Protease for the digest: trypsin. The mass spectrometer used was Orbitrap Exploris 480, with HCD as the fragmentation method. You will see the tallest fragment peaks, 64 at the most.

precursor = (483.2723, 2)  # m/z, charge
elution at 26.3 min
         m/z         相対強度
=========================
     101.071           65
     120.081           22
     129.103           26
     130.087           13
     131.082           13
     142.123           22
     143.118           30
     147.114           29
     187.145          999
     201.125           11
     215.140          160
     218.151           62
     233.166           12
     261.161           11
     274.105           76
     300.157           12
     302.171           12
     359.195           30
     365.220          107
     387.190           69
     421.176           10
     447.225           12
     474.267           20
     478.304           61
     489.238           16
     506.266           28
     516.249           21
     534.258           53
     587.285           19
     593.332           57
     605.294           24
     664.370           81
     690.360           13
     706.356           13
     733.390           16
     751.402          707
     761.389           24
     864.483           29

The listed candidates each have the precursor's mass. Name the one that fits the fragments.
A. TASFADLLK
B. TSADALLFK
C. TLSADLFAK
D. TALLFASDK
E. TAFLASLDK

Candidate C. Matched b and y ions: 2 for A, 2 for B, 10 for C, 2 for D and 2 for E.

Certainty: 0.99
Ions assigned: 120.081 imm F | 129.103 y(1)-18 | 130.087 y(1)-17 | 147.114 y(1) | 187.145 a(2) | 201.125 y(2)-17 | 215.140 b(2) | 218.151 y(2) | 233.166 int. LF-28 | 261.161 int. LF | 274.105 int. SAD | 300.157 int. ADL | 302.171 b(3) | 365.220 y(3) | 387.190 int. LSAD | 447.225 int. ADLF | 474.267 precursor-18^2+ | 478.304 y(4) | 593.332 y(5) | 664.370 y(6) | 733.390 y(7)-18 | 751.402 y(7) | 864.483 y(8)